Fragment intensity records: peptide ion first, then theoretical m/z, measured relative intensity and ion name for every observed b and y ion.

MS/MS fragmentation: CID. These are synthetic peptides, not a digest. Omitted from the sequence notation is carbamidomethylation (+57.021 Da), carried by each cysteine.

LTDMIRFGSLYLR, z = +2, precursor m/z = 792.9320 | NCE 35
288.20	1	y2
330.17	4	b3
428.24	1	y7++
439.23	1	b7++
451.27	4	y3
461.21	3	b4
506.29	3	y8++
511.26	1	b9++
562.83	2	y9++
564.35	4	y4
567.80	1	b10++
574.29	3	b5
628.35	100	y10++
649.33	1	b11++
651.38	5	y5
685.87	15	y11++
708.40	18	y6
730.39	11	b6
736.39	8	y12++
855.47	33	y7
877.46	2	b7
934.48	3	b8
1011.57	1	y8
1021.51	3	b9
1124.66	1	y9
1134.60	8	b10
1255.70	1	y10
1297.66	11	b11
1370.72	1	y11
1410.74	18	b12

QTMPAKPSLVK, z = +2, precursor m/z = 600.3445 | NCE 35
230.11	16	b2
246.18	4	y2
272.18	1	y5++
329.17	1	b6++
336.23	1	y6++
359.27	1	y3
361.15	10	b3
377.70	1	b7++
420.27	34	y8++
421.22	1	b8++
446.30	1	y4
458.21	1	b4
477.76	1	b9++
485.79	38	y9++
527.29	15	b10++
529.24	6	b5
536.32	11	y10++
543.35	35	y5
657.34	2	b6
671.45	7	y6
742.48	4	y7
754.39	1	b7
839.53	100	y8
841.42	2	b8
954.51	4	b9
970.58	28	y9
1053.58	13	b10
1071.62	3	y10

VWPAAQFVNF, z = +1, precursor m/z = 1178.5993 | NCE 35
379.20	1	y3
383.21	1	b3
454.24	1	b4
525.28	1	b5
526.27	3	y4
653.34	9	b6
654.32	5	y5
725.36	4	y6
796.40	1	y7
800.41	20	b7
893.45	100	y8
899.48	55	b8
1013.52	22	b9
1079.53	2	y9

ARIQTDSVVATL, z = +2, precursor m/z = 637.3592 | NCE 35
228.15	1	b2
233.15	15	y2
304.19	9	y3
341.23	1	b3
343.19	1	b6++
403.26	6	y4
436.24	1	b8++
469.29	3	b4
485.77	10	b9++
502.32	1	y5
521.29	22	b10++
570.34	3	b5
571.81	100	b11++
589.36	3	y6
601.84	1	y11++
685.36	3	b6
704.38	1	y7
772.39	2	b7
805.43	2	y8
871.46	21	b8
933.49	1	y9
970.53	36	b9
1041.57	31	b10
1046.57	1	y10
1142.62	1	b11

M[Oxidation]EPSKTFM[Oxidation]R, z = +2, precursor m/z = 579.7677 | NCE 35
175.12	2	y1
277.09	11	b2
295.14	1	b5++
322.15	2	y2
349.69	1	y5++
374.14	1	b3
393.20	1	y6++
419.19	1	b7++
441.73	77	y7++
461.17	3	b4
469.22	6	y3
492.71	2	b8++
506.25	12	y8++
570.27	100	y4
589.27	1	b5
690.31	3	b6
698.37	5	y5
785.40	5	y6
837.38	1	b7
882.45	48	y7
984.42	2	b8
1011.49	4	y8

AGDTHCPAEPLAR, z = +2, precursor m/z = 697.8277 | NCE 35
244.09	1	b3
246.16	1	y2
345.14	1	b4
359.24	1	y3
370.15	1	b7++
377.22	1	y7++
405.66	1	b8++
456.29	44	y4
457.23	9	y8++
470.18	1	b9++
482.20	16	b5
525.76	23	y9++
575.25	3	b11++
576.28	31	y10++
585.34	5	y5
610.77	2	b12++
633.80	8	y11++
642.23	52	b6
656.37	3	y6
662.31	6	y12++
739.28	2	b7
753.43	100	y7
810.32	4	b8
913.46	55	y8
939.36	31	b9
1036.42	1	b10
1050.51	8	y9
1149.50	3	b11
1151.56	1	y10
1220.54	5	b12
1266.59	2	y11

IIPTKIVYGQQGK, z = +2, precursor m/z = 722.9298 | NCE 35
204.13	1	y2
227.18	1	b2
324.23	1	b3
332.19	1	y3
383.27	1	b7++
425.28	1	b4
460.25	1	y4
493.31	1	b9++
510.80	3	y9++
517.27	5	y5
553.37	1	b5
557.34	1	b10++
561.32	1	y10++
609.85	100	y11++
649.88	1	b12++
666.39	5	y12++
666.45	5	b6
680.34	7	y6
765.52	2	b7
779.40	7	y7
892.49	10	y8
928.59	2	b8
985.61	1	b9
1020.58	2	y9
1113.67	1	b10
1121.63	1	y10
1218.68	12	y11
1241.73	1	b11
1298.75	1	b12
1331.77	1	y12

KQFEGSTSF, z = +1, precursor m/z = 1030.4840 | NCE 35
404.23	10	b3
498.22	8	y5
533.27	45	b4
590.29	15	b5
627.26	13	y6
677.33	44	b6
774.33	44	y7
778.37	64	b7
865.41	100	b8
902.39	30	y8

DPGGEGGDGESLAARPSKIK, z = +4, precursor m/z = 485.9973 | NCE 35
147.11	1	y1
159.11	1	y4+++
213.09	1	b2
238.17	1	y4++
260.20	1	y2
267.18	1	y7+++
270.11	1	b3
290.86	1	y8+++
327.13	2	b4
328.55	9	y9+++
357.56	20	y10+++
364.74	1	y6++
388.29	1	y3
400.26	17	y7++
400.58	17	y11+++
419.58	6	y12+++
435.78	65	y8++
456.17	10	b5
457.92	11	y13+++
475.32	2	y4
476.93	100	y14+++
492.32	12	y9++
495.94	3	y15+++
513.19	5	b6
535.84	37	y10++
538.95	1	y16+++
557.96	1	y17+++
561.26	1	b18+++
570.22	5	b7
572.38	4	y5
576.97	3	y18+++
598.96	2	b19+++
600.36	5	y11++
609.32	2	y19+++
628.87	7	y12++
685.24	9	b8
685.30	9	b15++
686.38	4	y13++
728.48	1	y6
742.26	5	b9
743.40	2	y15++
777.34	1	b17++
799.51	1	y7
836.44	1	y17++
841.39	1	b18++
870.55	1	y8
871.31	6	b10
913.47	1	y19++
958.34	3	b11
1071.42	1	b12
1142.46	1	b13